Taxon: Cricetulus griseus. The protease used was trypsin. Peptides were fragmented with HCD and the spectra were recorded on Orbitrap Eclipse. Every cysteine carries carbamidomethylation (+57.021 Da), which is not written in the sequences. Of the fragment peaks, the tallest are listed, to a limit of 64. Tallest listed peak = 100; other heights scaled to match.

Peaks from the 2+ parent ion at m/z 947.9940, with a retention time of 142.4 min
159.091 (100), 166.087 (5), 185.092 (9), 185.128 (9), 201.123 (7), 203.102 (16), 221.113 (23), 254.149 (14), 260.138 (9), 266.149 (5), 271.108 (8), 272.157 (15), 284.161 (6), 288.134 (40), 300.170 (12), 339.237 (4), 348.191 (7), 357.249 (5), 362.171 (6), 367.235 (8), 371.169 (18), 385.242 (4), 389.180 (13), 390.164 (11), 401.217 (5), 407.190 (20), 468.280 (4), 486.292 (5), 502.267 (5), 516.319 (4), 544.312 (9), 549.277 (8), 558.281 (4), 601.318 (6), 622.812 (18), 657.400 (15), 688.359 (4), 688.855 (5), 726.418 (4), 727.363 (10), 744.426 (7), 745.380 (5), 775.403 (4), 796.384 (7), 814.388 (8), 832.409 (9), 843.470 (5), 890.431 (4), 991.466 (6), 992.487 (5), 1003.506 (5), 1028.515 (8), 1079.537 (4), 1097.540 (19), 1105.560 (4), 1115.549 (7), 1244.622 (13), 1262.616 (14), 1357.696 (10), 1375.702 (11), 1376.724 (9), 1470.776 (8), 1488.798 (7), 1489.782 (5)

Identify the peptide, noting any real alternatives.
LASLTDGSSPVSFLIWTT
Reliability: confident, 99%

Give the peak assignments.
- 221.113: y2
- 407.190: y3
- 185.128: b2
- 272.157: b3
- 385.242: b4
- 486.292: b5
- 601.318: b6
- 745.380: b8
- 832.409: b9
- 1028.515: b11
- 1115.549: b12
- 1262.616: b13
- 1375.702: b14
- 1488.798: b15
- 203.102: y2-H2O
- 389.180: y3-H2O
- 502.267: y4-H2O
- 254.149: b3-H2O
- 367.235: b4-H2O
- 468.280: b5-H2O
- 727.363: b8-H2O
- 814.388: b9-H2O
- 1097.540: b12-H2O
- 1244.622: b13-H2O
- 1357.696: b14-H2O
- 1470.776: b15-H2O
- 357.249: a4
- 185.092: int. SP
- 201.123: int. SL
- 260.138: int. WT-CO
- 266.149: int. SPV-H2O
- 284.161: int. SPV
- 288.134: int. WT
- 300.170: int. IW
- 348.191: int. SFL
- 401.217: int. IWT
- 544.312: int. PVSFL
- 159.091: imm W